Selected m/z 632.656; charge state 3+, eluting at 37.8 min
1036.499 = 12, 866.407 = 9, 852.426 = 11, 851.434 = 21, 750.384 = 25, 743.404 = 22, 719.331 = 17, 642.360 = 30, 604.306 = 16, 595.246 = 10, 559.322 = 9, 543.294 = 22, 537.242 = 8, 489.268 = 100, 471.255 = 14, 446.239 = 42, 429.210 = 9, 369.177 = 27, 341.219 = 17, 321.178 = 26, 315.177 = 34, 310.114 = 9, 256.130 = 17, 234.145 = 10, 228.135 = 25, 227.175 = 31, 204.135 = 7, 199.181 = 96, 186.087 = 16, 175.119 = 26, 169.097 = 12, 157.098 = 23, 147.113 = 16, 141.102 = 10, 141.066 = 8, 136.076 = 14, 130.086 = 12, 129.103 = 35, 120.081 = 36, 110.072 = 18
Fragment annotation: {"F immonium": 120.08, "y1": 175.12, "b5": 543.29, "y5": 604.31, "b6": 642.36, "y6": 719.33, "b16-H2O++": 852.43, "y7": 866.41}
Putative peptide: TVRGEVISSTFDEQATR
Estimated confidence: highly likely, 90%
Modified residues: none
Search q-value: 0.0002
Another precursor seems to contribute: LINATGGFPASSK/2 at m/z 631.84, with y1 147.11, b2 227.18, y2 234.15, y3 321.18, b3 341.22, y5 489.27, y8 750.38, y9 851.43

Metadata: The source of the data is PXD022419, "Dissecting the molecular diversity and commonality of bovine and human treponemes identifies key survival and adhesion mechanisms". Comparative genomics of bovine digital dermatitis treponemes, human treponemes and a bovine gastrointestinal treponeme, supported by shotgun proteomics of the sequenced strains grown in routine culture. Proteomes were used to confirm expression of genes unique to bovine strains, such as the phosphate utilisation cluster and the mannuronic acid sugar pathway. Recorded for this sample: material: cell pellet. Cleavage enzyme: trypsin. Spectrometer: Q Exactive.